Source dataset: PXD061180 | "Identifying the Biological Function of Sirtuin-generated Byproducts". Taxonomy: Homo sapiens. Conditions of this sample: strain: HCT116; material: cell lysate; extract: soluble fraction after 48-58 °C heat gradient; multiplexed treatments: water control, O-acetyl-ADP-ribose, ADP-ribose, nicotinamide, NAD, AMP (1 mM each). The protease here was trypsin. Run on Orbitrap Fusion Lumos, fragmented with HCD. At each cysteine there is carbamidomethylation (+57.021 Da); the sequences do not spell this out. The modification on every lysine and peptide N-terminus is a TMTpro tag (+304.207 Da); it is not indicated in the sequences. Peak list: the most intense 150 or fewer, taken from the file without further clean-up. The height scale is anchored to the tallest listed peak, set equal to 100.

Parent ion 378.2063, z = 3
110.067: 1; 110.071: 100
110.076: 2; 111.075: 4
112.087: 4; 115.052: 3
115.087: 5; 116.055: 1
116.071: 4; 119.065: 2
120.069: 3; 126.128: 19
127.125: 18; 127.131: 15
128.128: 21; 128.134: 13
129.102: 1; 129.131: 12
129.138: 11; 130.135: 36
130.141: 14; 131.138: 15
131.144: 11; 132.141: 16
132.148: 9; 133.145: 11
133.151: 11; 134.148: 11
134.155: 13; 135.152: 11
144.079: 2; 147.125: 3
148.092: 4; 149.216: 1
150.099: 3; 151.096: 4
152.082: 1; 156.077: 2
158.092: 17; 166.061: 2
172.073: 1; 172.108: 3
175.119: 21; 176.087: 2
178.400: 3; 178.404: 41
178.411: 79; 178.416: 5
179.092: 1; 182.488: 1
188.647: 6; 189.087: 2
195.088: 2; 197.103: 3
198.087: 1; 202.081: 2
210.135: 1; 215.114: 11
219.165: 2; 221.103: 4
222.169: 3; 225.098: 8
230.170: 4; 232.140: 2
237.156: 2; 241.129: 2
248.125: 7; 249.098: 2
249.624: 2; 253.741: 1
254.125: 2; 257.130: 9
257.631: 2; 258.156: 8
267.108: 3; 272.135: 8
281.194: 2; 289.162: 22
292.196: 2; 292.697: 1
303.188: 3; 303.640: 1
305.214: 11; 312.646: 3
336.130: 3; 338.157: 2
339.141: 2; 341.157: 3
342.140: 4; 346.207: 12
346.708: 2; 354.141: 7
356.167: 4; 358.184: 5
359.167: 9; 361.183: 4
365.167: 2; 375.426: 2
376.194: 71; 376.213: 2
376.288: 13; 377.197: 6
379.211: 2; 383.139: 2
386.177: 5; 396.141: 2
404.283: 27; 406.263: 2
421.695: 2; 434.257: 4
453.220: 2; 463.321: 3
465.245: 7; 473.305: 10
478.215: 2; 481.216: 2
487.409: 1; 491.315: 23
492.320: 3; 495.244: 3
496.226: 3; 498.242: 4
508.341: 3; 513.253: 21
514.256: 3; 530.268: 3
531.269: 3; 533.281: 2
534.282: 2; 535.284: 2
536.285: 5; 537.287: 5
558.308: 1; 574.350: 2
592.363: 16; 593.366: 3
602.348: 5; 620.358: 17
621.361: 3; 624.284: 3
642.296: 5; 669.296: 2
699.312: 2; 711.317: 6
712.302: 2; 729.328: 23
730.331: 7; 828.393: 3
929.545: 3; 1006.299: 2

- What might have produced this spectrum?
  #1 VSEHSGGR 0.99

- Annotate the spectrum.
  110.071 -> imm H | 376.194 -> y4 | 130.135 -> reporter ion | 404.283 -> b1 | 729.328 -> y7 | 491.315 -> b2 | 289.162 -> y3 | 128.128 -> reporter ion | 175.119 -> y1 | 513.253 -> y5 | 126.128 -> reporter ion | 127.125 -> reporter ion | 620.358 -> b3 | 158.092 -> y1-NH3 | 132.141 -> reporter ion | 592.363 -> a3 | 131.138 -> reporter ion | 127.131 -> reporter ion | 130.141 -> reporter ion | 134.155 -> reporter ion | 128.134 -> reporter ion | 376.288 -> a1 | 129.131 -> reporter ion | 129.138 -> reporter ion | 133.145 -> reporter ion | 305.214 -> intact tag | 131.144 -> reporter ion | 133.151 -> reporter ion | 215.114 -> y2-NH3 | 134.148 -> reporter ion | 135.152 -> reporter ion | 473.305 -> b2-H2O | 257.130 -> y5^2 | 132.148 -> reporter ion | 359.167 -> y4-NH3 | 225.098 -> int(HS) | 272.135 -> y3-NH3 | 248.125 -> y5-H2O^2 | 730.331 -> y7 13C | 354.141 -> int(SEH) | 711.317 -> y7-H2O | 377.197 -> y4 13C | 602.348 -> b3-H2O | 358.184 -> y4-H2O | 642.296 -> y6 | 112.087 -> imm R-NH3 | 111.075 -> imm H 13C | 312.646 -> y6-H2O^2 | 463.321 -> a2 | 267.108 -> int(EH) | 496.226 -> y5-NH3 | 621.361 -> b3 13C | 336.130 -> int(SEH-H2O) | 495.244 -> y5-H2O | 492.320 -> b2 13C | 514.256 -> y5 13C | 593.366 -> a3 13C | 197.103 -> int(HS-CO) | 624.284 -> y6-H2O | 257.631 -> y5^2 13C | 232.140 -> y2 | 249.098 -> int(EH-H2O) | 339.141 -> int(HSGG) | 202.081 -> int(SGG) | 365.167 -> y7^2 | 712.302 -> y7-NH3

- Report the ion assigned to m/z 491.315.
  At m/z 491.315 the ion is b2, which denotes the first 2 residues (VS), charge 1+.

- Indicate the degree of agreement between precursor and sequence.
  Compared with the calculated m/z (378.2059), the error amounts to +1.2 ppm.

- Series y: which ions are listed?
  y1, y2, y3, y4, y5, y6 and y7.

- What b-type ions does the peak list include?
  b1, b2 and b3.